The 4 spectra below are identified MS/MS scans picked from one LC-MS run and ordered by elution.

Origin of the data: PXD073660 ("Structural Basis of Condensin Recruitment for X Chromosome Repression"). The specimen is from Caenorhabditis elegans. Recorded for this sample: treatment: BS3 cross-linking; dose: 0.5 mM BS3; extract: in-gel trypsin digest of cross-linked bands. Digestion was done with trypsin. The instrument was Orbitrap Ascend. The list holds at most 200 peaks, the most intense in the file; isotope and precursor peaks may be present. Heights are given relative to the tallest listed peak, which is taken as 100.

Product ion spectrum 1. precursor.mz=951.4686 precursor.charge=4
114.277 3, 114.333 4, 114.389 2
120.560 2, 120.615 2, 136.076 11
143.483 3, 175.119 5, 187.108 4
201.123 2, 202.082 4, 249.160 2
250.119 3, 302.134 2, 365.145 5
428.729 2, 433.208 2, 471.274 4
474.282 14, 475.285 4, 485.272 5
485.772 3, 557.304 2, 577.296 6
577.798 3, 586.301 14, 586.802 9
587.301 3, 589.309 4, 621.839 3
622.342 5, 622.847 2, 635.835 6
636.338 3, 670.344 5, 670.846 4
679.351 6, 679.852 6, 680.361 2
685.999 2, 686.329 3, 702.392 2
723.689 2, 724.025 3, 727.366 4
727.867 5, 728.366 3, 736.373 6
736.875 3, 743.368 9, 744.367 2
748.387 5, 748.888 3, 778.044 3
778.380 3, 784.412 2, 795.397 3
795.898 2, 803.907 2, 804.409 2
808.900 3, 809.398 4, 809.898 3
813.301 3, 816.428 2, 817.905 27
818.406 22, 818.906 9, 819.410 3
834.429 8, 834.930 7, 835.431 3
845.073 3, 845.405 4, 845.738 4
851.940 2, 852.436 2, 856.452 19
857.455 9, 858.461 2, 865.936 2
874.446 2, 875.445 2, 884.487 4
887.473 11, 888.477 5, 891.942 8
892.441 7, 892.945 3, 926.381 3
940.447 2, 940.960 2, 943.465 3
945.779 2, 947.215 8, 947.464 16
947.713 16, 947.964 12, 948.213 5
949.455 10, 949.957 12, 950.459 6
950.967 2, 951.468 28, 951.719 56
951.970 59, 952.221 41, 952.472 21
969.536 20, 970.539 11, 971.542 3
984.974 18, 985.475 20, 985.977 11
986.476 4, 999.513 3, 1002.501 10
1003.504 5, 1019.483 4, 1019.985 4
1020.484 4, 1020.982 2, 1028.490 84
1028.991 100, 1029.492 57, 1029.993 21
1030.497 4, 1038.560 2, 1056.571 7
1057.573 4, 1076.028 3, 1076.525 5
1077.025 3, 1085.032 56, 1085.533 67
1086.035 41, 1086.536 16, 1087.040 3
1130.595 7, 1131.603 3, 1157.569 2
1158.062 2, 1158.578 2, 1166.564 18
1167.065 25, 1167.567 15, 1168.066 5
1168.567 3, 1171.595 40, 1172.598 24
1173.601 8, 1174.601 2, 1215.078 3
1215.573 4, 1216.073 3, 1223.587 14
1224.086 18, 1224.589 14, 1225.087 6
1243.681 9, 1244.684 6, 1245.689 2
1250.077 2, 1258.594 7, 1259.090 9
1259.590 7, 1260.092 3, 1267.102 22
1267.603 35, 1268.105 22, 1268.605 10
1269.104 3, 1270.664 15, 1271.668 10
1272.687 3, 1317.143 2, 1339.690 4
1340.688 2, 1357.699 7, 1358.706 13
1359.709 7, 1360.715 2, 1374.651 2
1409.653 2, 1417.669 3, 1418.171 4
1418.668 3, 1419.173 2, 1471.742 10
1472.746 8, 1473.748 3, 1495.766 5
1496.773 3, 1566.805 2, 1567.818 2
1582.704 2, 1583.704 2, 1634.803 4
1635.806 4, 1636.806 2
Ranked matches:
- ATDLRADLLSDVSNYISADDTAHDLKDANIDWLR (99%)
Ions assigned: 136.076 is imm(Y), 175.119 is y1, 187.108 is internal VS, 201.123 is internal LS, 202.082 is internal SN, 302.134 is internal SDV, 365.145 is internal SNY, 428.729 is b8^2+, 474.282 is y3, 475.285 is y3 M+1, 485.272 is b9^2+, 485.772 is b9^2+ M+1, 557.304 is b5, 577.296 is b11-H2O^2+, 577.798 is b11-H2O^2+ M+1, 586.301 is b11^2+, 586.802 is b11^2+ M+1, 587.301 is b11^2+ M+2, 589.309 is y4, 622.342 is y10^2+, 622.847 is y10^2+ M+1, 635.835 is b12^2+, 636.338 is b12^2+ M+1, 670.344 is b13-H2O^2+, 670.846 is b13-H2O^2+ M+1, 679.351 is b13^2+, 679.852 is b13^2+ M+1, 685.999 is y18^3+, 686.329 is y18^3+ M+1, 702.392 is y5, 723.689 is y19^3+, 724.025 is y19^3+ M+1, 727.366 is b14-H2O^2+, 727.867 is b14-H2O^2+ M+1, 728.366 is b14-H2O^2+ M+2, 736.373 is b14^2+, 736.875 is b14^2+ M+1, 743.368 is b7, 744.367 is b7 M+1, 748.387 is y12^2+, 748.888 is y12^2+ M+1, 778.044 is y20^3+, 778.380 is y20^3+ M+1, 808.900 is b15-H2O^2+, 809.398 is b15-NH3^2+, 809.898 is b15-NH3^2+ M+1, 816.428 is y6, 817.905 is b15^2+, 818.406 is b15^2+ M+1, 818.906 is b15^2+ M+2, 819.410 is b15^2+ M+3, 834.429 is y14^2+, 834.930 is y14^2+ M+1, 835.431 is y14^2+ M+2, 845.073 is y22^3+, 845.405 is y22^3+ M+1, 845.738 is y22^3+ M+2, 856.452 is b8, 857.455 is b8 M+1, 858.461 is b8 M+2, 865.936 is b16-NH3^2+, 874.446 is b16^2+, 887.473 is y7, 888.477 is y7 M+1, 891.942 is y15^2+, 892.441 is y15^2+ M+1, 892.945 is y15^2+ M+2, 940.447 is y16-H2O^2+, 947.215 is parent-NH3^4+, 947.464 is parent-NH3^4+ M+1, 947.713 is parent-NH3^4+ M+2, 947.964 is parent-NH3^4+ M+3, 949.455 is y16^2+, 949.957 is y16^2+ M+1, 950.459 is y16^2+ M+2, 950.967 is y16^2+ M+3, 951.468 is parent^4+, 951.719 is parent^4+ M+1, 951.970 is parent^4+ M+2, 952.221 is parent^4+ M+3, 969.536 is b9, 970.539 is b9 M+1, 971.542 is b9 M+2, 984.974 is y17^2+, 985.475 is y17^2+ M+1, 985.977 is y17^2+ M+2, 986.476 is y17^2+ M+3, 1002.501 is y8, 1003.504 is y8 M+1, 1019.483 is y18-H2O^2+, 1019.985 is y18-H2O^2+ M+1, 1020.484 is y18-H2O^2+ M+2, 1020.982 is y18-H2O^2+ M+3, 1028.490 is y18^2+, 1028.991 is y18^2+ M+1, 1029.492 is y18^2+ M+2, 1029.993 is y18^2+ M+3, 1038.560 is b10-H2O, 1056.571 is b10, 1057.573 is b10 M+1, 1076.028 is y19-H2O^2+, 1076.525 is y19-NH3^2+, 1077.025 is y19-NH3^2+ M+1, 1085.032 is y19^2+, 1085.533 is y19^2+ M+1, 1086.035 is y19^2+ M+2, 1086.536 is y19^2+ M+3, 1130.595 is y9, 1131.603 is y9 M+1, 1157.569 is y20-H2O^2+, 1158.062 is y20-H2O^2+ M+1, 1166.564 is y20^2+, 1167.065 is y20^2+ M+1, 1167.567 is y20^2+ M+2, 1168.066 is y20^2+ M+3, 1171.595 is b11, 1172.598 is b11 M+1, 1173.601 is b11 M+2, 1174.601 is b11 M+3, 1215.078 is y21-NH3^2+, 1215.573 is y21-NH3^2+ M+1, 1216.073 is y21-NH3^2+ M+2, 1223.587 is y21^2+, 1224.086 is y21^2+ M+1, 1224.589 is y21^2+ M+2, 1225.087 is y21^2+ M+3, 1243.681 is y10, 1244.684 is y10 M+1, 1245.689 is y10 M+2, 1258.594 is y22-NH3^2+, 1259.090 is y22-NH3^2+ M+1, 1259.590 is y22-NH3^2+ M+2, 1260.092 is y22-NH3^2+ M+3, 1267.102 is y22^2+, 1267.603 is y22^2+ M+1, 1268.105 is y22^2+ M+2, 1268.605 is y22^2+ M+3, 1270.664 is b12, 1271.668 is b12 M+1, 1339.690 is b13-H2O, 1340.688 is b13-H2O M+1, 1357.699 is b13, 1358.706 is y11, 1359.709 is y11 M+1, 1360.715 is y11 M+2, 1417.669 is y25^2+, 1418.171 is y25^2+ M+1, 1418.668 is y25^2+ M+2, 1419.173 is y25^2+ M+3, 1471.742 is b14, 1472.746 is b14 M+1, 1473.748 is b14 M+2, 1495.766 is y12, 1496.773 is y12 M+1, 1566.805 is y13, 1567.818 is y13 M+1, 1634.803 is b15, 1635.806 is b15 M+1, 1636.806 is b15 M+2

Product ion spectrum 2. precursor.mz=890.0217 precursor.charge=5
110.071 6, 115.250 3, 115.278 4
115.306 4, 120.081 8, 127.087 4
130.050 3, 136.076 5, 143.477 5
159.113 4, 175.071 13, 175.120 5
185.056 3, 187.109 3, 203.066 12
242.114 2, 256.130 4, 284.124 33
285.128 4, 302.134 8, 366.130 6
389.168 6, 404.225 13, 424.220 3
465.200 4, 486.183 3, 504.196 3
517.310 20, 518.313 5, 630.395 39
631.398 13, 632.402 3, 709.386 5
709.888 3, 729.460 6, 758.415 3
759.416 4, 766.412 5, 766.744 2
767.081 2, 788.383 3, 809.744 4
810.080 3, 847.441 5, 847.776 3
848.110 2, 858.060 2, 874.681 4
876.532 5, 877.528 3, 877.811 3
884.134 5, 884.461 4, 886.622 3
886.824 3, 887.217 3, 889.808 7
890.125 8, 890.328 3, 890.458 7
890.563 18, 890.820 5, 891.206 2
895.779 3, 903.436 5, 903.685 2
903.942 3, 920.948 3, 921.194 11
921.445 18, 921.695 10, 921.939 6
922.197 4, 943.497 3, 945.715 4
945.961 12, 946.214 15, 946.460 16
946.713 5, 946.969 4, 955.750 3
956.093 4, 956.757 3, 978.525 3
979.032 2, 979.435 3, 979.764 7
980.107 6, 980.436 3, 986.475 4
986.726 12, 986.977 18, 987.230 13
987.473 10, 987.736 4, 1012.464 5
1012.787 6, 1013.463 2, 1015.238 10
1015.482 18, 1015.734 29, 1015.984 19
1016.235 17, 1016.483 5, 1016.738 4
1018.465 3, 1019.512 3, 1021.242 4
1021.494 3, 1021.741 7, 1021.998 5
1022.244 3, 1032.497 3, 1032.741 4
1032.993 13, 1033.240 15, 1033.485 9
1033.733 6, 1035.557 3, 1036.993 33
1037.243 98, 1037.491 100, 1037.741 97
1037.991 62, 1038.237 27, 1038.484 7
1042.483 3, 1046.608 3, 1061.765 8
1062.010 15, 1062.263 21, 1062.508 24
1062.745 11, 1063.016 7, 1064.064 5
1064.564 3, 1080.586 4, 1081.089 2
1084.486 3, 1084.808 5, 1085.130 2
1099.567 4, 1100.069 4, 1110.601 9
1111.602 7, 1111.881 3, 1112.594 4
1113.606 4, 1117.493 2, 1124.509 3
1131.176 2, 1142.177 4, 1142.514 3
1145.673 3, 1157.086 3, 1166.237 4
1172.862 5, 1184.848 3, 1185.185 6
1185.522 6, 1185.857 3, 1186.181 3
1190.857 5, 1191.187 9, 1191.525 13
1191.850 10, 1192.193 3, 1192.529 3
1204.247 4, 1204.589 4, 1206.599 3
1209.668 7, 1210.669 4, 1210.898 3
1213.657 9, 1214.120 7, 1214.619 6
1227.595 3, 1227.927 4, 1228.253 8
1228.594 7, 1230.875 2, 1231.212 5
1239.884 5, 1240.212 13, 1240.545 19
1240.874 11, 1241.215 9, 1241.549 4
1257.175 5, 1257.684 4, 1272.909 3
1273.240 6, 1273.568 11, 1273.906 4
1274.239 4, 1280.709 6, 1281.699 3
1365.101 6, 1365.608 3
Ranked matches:
- DSVSDYVADYFEKNESGEDHSVDVELVHAVSM[Oxidation]FVILTQR (90%)
Ions assigned: 110.071 is imm(H), 120.081 is imm(F), 136.076 is imm(Y), 175.071 is a2, 175.120 is y1, 185.056 is b2-H2O, 203.066 is b2, 284.124 is b3-H2O, 285.128 is b3-H2O M+1, 302.134 is b3, 366.130 is internal SDY, 389.168 is b4, 404.225 is y3, 465.200 is internal VSDY, 486.183 is b5-H2O, 504.196 is b5, 517.310 is y4, 518.313 is y4 M+1, 630.395 is y5, 631.398 is y5 M+1, 632.402 is y5 M+2, 709.386 is y12^2+, 709.888 is y12^2+ M+1, 729.460 is y6, 847.441 is y22^3+, 847.776 is y22^3+ M+1, 848.110 is y22^3+ M+2, 876.532 is y7, 886.622 is parent-NH3^5+, 886.824 is parent-NH3^5+ M+1, 978.525 is y17-NH3^2+, 979.032 is y17-NH3^2+ M+1, 1046.608 is y9-CH4SO, 1110.601 is y9, 1111.602 is y9 M+1, 1145.673 is y10-CH4SO, 1190.857 is b32^3+, 1191.187 is b32^3+ M+1, 1191.525 is b32^3+ M+2, 1191.850 is b32^3+ M+3, 1209.668 is y10, 1210.669 is y10 M+1, 1227.595 is y32^3+, 1227.927 is y32^3+ M+1, 1228.253 is y32^3+ M+2, 1228.594 is y32^3+ M+3, 1239.884 is b33^3+, 1240.212 is b33^3+ M+1, 1240.545 is b33^3+ M+2, 1240.874 is b33^3+ M+3, 1272.909 is b34^3+, 1273.240 is b34^3+ M+1, 1273.568 is b34^3+ M+2, 1273.906 is b34^3+ M+3, 1280.709 is y11

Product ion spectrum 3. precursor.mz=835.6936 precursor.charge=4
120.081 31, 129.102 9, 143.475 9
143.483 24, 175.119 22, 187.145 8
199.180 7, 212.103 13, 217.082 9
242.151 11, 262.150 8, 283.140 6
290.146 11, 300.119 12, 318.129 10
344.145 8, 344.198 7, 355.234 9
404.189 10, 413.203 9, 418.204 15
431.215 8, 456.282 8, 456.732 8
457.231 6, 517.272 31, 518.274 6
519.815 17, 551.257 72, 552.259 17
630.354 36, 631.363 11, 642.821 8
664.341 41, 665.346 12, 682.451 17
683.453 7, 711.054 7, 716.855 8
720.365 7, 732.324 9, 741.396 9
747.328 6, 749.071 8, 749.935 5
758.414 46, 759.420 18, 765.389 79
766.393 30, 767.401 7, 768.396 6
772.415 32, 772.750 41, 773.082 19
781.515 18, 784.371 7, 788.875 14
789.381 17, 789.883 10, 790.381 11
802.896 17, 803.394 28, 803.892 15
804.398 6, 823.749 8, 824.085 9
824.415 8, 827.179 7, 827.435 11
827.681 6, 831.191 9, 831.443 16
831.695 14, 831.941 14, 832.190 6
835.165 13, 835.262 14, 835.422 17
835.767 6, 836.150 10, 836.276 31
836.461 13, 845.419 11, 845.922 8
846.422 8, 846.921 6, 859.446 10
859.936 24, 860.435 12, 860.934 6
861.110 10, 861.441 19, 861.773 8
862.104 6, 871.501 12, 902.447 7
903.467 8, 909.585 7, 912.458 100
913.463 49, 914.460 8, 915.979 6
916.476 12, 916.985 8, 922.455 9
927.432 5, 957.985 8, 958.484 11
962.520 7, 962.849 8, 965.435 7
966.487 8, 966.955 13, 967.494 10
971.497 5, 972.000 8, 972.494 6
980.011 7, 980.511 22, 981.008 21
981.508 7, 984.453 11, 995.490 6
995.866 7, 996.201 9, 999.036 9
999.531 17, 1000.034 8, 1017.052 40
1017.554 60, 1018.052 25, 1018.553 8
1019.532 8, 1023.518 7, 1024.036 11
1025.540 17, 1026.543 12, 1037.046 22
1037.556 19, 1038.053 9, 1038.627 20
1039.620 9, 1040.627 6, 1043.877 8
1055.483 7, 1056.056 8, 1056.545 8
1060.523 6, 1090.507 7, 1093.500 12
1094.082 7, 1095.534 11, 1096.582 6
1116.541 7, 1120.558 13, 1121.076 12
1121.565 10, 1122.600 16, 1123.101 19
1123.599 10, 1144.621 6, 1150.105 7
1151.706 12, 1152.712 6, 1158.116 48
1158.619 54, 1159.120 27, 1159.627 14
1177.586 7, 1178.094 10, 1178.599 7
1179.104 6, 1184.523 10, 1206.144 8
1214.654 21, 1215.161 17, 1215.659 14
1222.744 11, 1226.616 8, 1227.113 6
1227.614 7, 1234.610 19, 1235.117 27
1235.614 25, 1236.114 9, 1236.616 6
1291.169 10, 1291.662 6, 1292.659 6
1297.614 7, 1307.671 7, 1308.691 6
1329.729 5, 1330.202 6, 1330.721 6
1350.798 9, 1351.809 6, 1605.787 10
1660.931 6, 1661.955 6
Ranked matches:
- KVIDLIVQELAQFYKEDPNALFTLFNDR (99%)
Ions assigned: 120.081 is imm(F), 175.119 is y1, 212.103 is internal PN, 283.140 is internal PNA, 290.146 is y2, 404.189 is y3, 456.282 is b4, 456.732 is y7^2+, 457.231 is y7^2+ M+1, 519.815 is b9^2+, 551.257 is y4, 552.259 is y4 M+1, 664.341 is y5, 665.346 is y5 M+1, 682.451 is b6, 683.453 is b6 M+1, 765.389 is y6, 766.393 is y6 M+1, 767.401 is y6 M+2, 772.415 is b20^3+, 772.750 is b20^3+ M+1, 773.082 is b20^3+ M+2, 781.515 is b7, 831.191 is parent-H2O^4+, 831.443 is parent-NH3^4+, 831.695 is parent-NH3^4+ M+1, 831.941 is parent-NH3^4+ M+2, 832.190 is parent-NH3^4+ M+3, 909.585 is b8, 912.458 is y7, 913.463 is y7 M+1, 914.460 is y7 M+2, 995.490 is y16^2+, 1017.052 is b17^2+, 1017.554 is b26^3+, 1025.540 is y8, 1026.543 is y8 M+1, 1038.627 is b9, 1096.582 is y9, 1122.600 is b19^2+, 1123.101 is b19^2+ M+1, 1123.599 is b19^2+ M+2, 1151.706 is b10, 1152.712 is b10 M+1, 1158.116 is b20^2+, 1158.619 is b20^2+ M+1, 1159.120 is b20^2+ M+2, 1159.627 is b20^2+ M+3, 1206.144 is b21-NH3^2+, 1214.654 is b21^2+, 1215.161 is b21^2+ M+1, 1215.659 is b21^2+ M+2, 1222.744 is b11, 1307.671 is y11, 1330.202 is b23-NH3^2+, 1350.798 is b12, 1351.809 is b12 M+1, 1660.931 is b14

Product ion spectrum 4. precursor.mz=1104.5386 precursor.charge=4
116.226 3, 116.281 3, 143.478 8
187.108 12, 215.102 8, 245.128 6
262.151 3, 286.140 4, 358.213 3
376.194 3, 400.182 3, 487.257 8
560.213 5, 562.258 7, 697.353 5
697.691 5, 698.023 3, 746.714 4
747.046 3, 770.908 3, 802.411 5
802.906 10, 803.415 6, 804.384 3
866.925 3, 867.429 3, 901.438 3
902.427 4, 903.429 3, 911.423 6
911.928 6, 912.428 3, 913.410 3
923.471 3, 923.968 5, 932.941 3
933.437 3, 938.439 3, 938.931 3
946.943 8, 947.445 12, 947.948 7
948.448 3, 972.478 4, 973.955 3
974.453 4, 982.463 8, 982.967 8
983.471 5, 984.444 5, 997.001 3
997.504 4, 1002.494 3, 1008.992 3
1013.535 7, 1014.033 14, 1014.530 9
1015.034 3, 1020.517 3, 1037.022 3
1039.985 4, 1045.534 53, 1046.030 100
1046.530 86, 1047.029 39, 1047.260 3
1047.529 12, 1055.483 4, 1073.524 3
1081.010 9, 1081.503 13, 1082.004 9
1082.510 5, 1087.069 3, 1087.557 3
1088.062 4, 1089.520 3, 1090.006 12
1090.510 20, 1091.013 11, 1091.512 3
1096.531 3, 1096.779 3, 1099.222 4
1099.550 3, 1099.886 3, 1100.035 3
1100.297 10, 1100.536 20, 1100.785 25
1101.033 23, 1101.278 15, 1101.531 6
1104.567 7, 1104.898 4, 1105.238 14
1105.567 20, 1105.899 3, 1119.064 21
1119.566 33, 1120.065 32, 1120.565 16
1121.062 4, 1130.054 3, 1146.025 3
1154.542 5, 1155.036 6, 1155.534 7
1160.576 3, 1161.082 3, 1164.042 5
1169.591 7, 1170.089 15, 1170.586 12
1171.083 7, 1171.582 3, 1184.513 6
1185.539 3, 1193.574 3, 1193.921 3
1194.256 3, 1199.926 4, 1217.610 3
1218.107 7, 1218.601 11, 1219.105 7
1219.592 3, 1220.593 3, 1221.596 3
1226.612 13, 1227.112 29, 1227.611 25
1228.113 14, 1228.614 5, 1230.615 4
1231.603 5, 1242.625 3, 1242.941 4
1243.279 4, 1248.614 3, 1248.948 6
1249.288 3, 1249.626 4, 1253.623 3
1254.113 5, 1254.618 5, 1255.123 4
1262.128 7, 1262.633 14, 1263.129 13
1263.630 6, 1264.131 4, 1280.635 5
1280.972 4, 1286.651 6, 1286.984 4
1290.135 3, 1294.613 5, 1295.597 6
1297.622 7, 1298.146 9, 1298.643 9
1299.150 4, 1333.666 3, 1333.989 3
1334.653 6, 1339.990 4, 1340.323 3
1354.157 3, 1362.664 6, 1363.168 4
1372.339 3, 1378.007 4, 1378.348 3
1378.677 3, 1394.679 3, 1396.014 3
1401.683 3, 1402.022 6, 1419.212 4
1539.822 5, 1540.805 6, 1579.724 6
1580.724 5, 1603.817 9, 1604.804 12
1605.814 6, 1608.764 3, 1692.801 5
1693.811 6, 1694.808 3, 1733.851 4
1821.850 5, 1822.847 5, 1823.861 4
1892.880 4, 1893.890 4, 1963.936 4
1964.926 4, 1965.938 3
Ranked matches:
- DVANC[Carbamidomethyl]LFTALSHSYLEAANTFPFIEPLVTLM[Oxidation]KENGEGSGR (90%)
Ions assigned: 187.108 is a2, 215.102 is b2, 286.140 is b3, 358.213 is internal PFI, 376.194 is y4, 400.182 is b4, 487.257 is internal PFIE, 560.213 is b5, 562.258 is y6, 802.411 is y15^2+, 802.906 is y15^2+ M+1, 803.415 is y15^2+ M+2, 866.925 is y16^2+, 867.429 is y16^2+ M+1, 902.427 is b16-H2O^2+, 911.423 is b16^2+, 911.928 is b16^2+ M+1, 912.428 is b16^2+ M+2, 923.471 is y17^2+, 923.968 is y17^2+ M+1, 938.439 is b17-NH3^2+, 946.943 is b17^2+, 947.445 is b17^2+ M+1, 947.948 is b17^2+ M+2, 948.448 is b17^2+ M+3, 973.955 is b18-NH3^2+, 974.453 is b9-H2O, 982.463 is b18^2+, 982.967 is b18^2+ M+1, 983.471 is b18^2+ M+2, 997.001 is y18^2+, 997.504 is y18^2+ M+1, 1013.535 is y19-CH4SO^2+, 1014.033 is y19-CH4SO^2+ M+1, 1014.530 is y19-CH4SO^2+ M+2, 1015.034 is y19-CH4SO^2+ M+3, 1037.022 is y19-NH3^2+, 1045.534 is y19^2+, 1046.030 is y19^2+ M+1, 1046.530 is y19^2+ M+2, 1047.029 is y19^2+ M+3, 1081.010 is b20-H2O^2+, 1081.503 is b20-NH3^2+, 1082.004 is b20-NH3^2+ M+1, 1082.510 is b20-NH3^2+ M+2, 1087.069 is y20-CH4SO^2+, 1090.006 is b20^2+, 1090.510 is b20^2+ M+1, 1091.013 is b20^2+ M+2, 1091.512 is b20^2+ M+3, 1100.035 is parent-H2O^4+, 1119.064 is y20^2+, 1119.566 is y20^2+ M+1, 1120.065 is y20^2+ M+2, 1120.565 is y20^2+ M+3, 1154.542 is b21-H2O^2+, 1155.036 is b21-H2O^2+ M+1, 1155.534 is b21-H2O^2+ M+2, 1160.576 is y21-H2O^2+, 1161.082 is y21-H2O^2+ M+1, 1169.591 is y21^2+, 1170.089 is y21^2+ M+1, 1170.586 is y21^2+ M+2, 1171.083 is y21^2+ M+3, 1217.610 is y22-H2O^2+, 1218.107 is y22-NH3^2+, 1218.601 is y22-NH3^2+ M+1, 1219.105 is y22-NH3^2+ M+2, 1226.612 is y22^2+, 1227.112 is y22^2+ M+1, 1227.611 is y22^2+ M+2, 1228.113 is y22^2+ M+3, 1230.615 is y12-CH4SO, 1253.623 is y23-NH3^2+, 1262.128 is y23^2+, 1262.633 is y23^2+ M+1, 1263.129 is y23^2+ M+2, 1263.630 is y23^2+ M+3, 1294.613 is y12, 1539.822 is y15-CH4SO, 1579.724 is b14, 1580.724 is b14 M+1, 1603.817 is y15, 1692.801 is b15, 1693.811 is b15 M+1, 1694.808 is b15 M+2, 1821.850 is b16, 1822.847 is b16 M+1, 1823.861 is b16 M+2, 1892.880 is b17, 1893.890 is b17 M+1, 1963.936 is b18, 1964.926 is b18 M+1, 1965.938 is b18 M+2